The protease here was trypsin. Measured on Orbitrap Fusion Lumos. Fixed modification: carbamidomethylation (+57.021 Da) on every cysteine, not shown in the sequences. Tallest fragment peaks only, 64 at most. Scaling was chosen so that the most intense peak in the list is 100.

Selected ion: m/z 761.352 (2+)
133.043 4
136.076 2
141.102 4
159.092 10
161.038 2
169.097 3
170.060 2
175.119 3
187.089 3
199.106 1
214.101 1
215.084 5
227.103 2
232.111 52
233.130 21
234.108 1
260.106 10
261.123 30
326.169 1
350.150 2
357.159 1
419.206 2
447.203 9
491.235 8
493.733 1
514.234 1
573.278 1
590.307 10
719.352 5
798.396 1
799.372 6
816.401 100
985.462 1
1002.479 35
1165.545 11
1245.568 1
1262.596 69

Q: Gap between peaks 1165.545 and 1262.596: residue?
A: A gap of 97.051 fits proline (P), residue mass 97.053.

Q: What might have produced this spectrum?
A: CVPYWPEVGMQR (confidence 99%)

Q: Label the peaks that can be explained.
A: y1+ (175.119) | y4+ (491.235) | y5+ (590.307) | y6+ (719.352) | y7+ (816.401) | y8+ (1002.479) | y9+ (1165.545) | y10+ (1262.596) | b2+ (260.106) | b3+ (357.159) | y5-NH3+ (573.278) | y7-H2O+ (798.396) | y7-NH3+ (799.372) | y8-NH3+ (985.462) | y10-NH3+ (1245.568) | a1+ (133.043) | a2+ (232.111) | internal-PE-CO (199.106) | internal-PE (227.103) | internal-PY-CO (233.130) | internal-PY (261.123) | internal-PEV (326.169) | internal-YW (350.150) | internal-PYW (447.203) | internal-PEVGM (514.234) | Y immonium (136.076) | W immonium (159.092)

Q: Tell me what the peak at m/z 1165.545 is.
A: The peak at m/z 1165.545 comes from y9+, that is, the last 9 residues (YWPEVGMQR), charge 1+.

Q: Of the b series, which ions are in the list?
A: b2 and b3.